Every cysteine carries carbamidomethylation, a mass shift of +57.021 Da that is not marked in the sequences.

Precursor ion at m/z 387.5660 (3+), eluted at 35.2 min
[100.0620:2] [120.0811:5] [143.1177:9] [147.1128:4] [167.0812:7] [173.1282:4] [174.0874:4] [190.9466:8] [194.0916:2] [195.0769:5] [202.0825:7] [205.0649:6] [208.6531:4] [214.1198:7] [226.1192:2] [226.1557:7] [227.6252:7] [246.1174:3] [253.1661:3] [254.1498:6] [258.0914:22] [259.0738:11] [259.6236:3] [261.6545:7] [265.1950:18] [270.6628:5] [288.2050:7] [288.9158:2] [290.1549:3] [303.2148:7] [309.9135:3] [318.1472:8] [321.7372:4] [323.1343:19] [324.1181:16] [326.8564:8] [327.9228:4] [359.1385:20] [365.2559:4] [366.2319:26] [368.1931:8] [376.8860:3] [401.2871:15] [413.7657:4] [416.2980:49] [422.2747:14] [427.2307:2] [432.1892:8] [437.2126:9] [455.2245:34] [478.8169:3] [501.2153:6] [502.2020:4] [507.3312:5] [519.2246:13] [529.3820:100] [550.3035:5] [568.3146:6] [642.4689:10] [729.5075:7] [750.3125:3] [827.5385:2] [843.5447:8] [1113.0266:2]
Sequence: M[Oxidation]GINSILLRK [high]
Mods: oxidation on M1
Theoretical neutral mass: 1159.6747 Da
Precursor mass error: +1.3 ppm
Source protein: Novel acetylcholine receptor chaperone (TMEM35A, Q53FP2)
Order not shown by the fragments: none
Ions assigned:
147.11	y1
174.09	int NS-CO
202.08	int NS
205.06	b2
208.65	y3^2+
254.15	b3-CH4SO
265.20	y4^2+
290.15	a3
303.21	y2
318.15	b3
321.74	y5^2+
365.26	y6^2+
366.23	p-CH4SO^3+
368.19	b4-CH4SO
413.77	y7-NH3^2+
416.30	y3
422.27	y7^2+
432.19	b4
455.22	b5-CH4SO
478.82	y8^2+
501.22	b5-H2O
502.20	b5-NH3
507.33	y9^2+
519.22	b5
529.38	y4
642.47	y5
729.51	y6
843.54	y7

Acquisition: The origin of the sample is Homo sapiens. Digestion of the proteins employed trypsin. The fragmentation method was HCD.